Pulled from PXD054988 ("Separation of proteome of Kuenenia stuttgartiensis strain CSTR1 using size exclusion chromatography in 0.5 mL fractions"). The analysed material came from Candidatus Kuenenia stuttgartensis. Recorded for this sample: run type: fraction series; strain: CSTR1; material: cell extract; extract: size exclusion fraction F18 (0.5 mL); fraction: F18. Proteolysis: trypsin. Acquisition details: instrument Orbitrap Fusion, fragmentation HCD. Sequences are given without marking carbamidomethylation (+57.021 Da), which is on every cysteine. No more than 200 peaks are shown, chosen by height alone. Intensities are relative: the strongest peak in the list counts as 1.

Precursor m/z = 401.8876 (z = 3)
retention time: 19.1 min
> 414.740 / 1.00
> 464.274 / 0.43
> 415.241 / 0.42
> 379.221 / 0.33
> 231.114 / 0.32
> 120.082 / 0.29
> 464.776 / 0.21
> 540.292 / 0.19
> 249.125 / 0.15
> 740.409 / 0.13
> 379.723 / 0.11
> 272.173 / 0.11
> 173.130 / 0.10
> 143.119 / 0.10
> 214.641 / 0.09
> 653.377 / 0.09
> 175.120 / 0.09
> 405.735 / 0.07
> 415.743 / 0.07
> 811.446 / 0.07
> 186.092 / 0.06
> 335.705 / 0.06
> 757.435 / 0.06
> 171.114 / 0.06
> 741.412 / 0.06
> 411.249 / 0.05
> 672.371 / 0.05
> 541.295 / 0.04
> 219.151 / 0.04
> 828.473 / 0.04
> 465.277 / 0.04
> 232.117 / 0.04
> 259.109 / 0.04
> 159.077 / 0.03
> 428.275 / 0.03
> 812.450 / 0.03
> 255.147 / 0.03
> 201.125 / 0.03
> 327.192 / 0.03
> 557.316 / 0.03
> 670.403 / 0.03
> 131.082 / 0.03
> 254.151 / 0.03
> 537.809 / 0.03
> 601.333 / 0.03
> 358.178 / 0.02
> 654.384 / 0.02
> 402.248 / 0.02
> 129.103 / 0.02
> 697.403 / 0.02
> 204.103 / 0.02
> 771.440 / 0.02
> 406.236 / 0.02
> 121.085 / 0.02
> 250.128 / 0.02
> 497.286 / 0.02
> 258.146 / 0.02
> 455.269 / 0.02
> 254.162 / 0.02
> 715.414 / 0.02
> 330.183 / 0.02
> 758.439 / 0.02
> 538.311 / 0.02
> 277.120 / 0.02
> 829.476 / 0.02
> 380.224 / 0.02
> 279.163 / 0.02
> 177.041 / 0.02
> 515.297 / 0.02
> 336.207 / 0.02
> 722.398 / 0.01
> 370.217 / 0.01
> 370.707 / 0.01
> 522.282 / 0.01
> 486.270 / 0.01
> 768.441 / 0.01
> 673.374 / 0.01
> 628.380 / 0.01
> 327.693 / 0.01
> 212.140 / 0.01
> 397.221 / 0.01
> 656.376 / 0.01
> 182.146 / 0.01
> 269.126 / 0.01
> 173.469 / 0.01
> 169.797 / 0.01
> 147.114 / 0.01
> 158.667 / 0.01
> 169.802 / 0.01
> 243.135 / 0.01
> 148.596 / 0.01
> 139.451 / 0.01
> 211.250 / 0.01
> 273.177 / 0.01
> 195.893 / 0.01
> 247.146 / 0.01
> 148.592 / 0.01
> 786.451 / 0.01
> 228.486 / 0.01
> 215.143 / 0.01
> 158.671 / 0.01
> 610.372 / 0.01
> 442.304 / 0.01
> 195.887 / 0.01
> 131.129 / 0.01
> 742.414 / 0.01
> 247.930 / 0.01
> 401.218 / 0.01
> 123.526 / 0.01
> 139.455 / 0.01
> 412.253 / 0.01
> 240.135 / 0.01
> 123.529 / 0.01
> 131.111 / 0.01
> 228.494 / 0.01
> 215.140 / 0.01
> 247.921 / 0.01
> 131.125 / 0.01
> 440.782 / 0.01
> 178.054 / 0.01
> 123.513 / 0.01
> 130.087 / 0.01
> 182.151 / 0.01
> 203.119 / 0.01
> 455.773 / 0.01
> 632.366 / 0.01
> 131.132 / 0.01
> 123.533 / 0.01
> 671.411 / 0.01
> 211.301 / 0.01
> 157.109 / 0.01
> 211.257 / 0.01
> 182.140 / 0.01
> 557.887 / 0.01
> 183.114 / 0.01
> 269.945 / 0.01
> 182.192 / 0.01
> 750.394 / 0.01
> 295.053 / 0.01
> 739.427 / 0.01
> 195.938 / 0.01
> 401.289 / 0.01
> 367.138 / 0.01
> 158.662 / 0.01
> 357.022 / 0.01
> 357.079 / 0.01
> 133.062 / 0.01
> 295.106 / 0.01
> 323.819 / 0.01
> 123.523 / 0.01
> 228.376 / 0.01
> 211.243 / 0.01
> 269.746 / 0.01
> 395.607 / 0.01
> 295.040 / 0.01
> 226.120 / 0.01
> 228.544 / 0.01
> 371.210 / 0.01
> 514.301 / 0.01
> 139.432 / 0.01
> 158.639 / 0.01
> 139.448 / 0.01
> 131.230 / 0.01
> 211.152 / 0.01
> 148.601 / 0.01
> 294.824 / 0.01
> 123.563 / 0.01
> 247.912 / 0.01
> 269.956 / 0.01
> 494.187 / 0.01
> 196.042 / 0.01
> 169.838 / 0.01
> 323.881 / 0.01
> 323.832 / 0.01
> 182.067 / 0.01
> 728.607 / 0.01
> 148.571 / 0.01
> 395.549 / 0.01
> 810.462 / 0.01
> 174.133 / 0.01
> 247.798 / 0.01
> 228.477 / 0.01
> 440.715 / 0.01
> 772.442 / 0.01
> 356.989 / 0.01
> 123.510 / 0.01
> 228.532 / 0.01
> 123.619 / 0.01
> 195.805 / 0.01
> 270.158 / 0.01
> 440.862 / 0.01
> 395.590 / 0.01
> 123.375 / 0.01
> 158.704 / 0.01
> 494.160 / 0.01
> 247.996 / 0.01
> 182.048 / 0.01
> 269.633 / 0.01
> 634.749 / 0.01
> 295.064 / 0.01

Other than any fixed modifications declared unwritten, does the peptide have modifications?
No, nothing to report.

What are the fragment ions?
120.082 = immonium F, 121.085 = immonium F isotope, 131.082 = int(AS-CO), 143.119 = int(VA-CO), 157.109 = y1-H2O+, 159.077 = int(AS), 171.114 = int(VA), 173.130 = int(SL-CO), 174.133 = int(SL-CO) isotope, 175.120 = y1+, 183.114 = int(SL-H2O), 201.125 = int(SL), 214.641 = y3++, 215.140 = int(LE-CO), 215.143 = y3++ isotope, 219.151 = int(FV-CO), 240.135 = int(VAS-H2O), 243.135 = int(LE), 247.146 = int(FV), 249.125 = a2+, 250.128 = a2+ isotope, 254.162 = y2-H2O+, 255.147 = y2-NH3+, 258.146 = int(VAS), 259.109 = b2-H2O+, 270.158 = y4-H2O++, 272.173 = y2+, 273.177 = y2+ isotope, 277.120 = b2+, 279.163 = y4++, 327.192 = y5-NH3++, 327.693 = y5-NH3++ isotope, 335.705 = y5++, 336.207 = y5++ isotope, 358.178 = b3-H2O+, 370.217 = y6-H2O++, 370.707 = y6-NH3++, 371.210 = y6-NH3++ isotope, 379.221 = y6++, 379.723 = y6++ isotope, 380.224 = y6++ 2nd isotope, 405.735 = y7-H2O++, 406.236 = y7-H2O++ isotope, 411.249 = y3-NH3+, 412.253 = y3-NH3+ isotope, 414.740 = y7++, 415.241 = y7++ isotope, 415.743 = y7++ 2nd isotope, 428.275 = y3+, 455.269 = y8-H2O++, 455.773 = y8-H2O++ isotope, 464.274 = y8++, 464.776 = y8++ isotope, 465.277 = y8++ 2nd isotope, 486.270 = int(SLER), 537.809 = y9++, 538.311 = y9++ isotope, 540.292 = y4-NH3+, 541.295 = y4-NH3+ isotope, 557.316 = y4+, 653.377 = y5-NH3+, 654.384 = y5-NH3+ isotope, 670.403 = y5+, 671.411 = y5+ isotope, 739.427 = y6-H2O+, 740.409 = y6-NH3+, 741.412 = y6-NH3+ isotope, 742.414 = y6-NH3+ 2nd isotope, 757.435 = y6+, 758.439 = y6+ isotope, 810.462 = y7-H2O+, 811.446 = y7-NH3+, 812.450 = y7-NH3+ isotope, 828.473 = y7+, 829.476 = y7+ isotope

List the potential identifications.
1. EFVASLERPR, probability 99%

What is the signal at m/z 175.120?
You are looking at y1+ at m/z 175.120, which corresponds to the last residue (R), charge 1+.

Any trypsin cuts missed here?
Count: 0.

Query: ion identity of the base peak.
For m/z 414.740, the assignment is y7++: the last 7 residues (ASLERPR), charge 2+.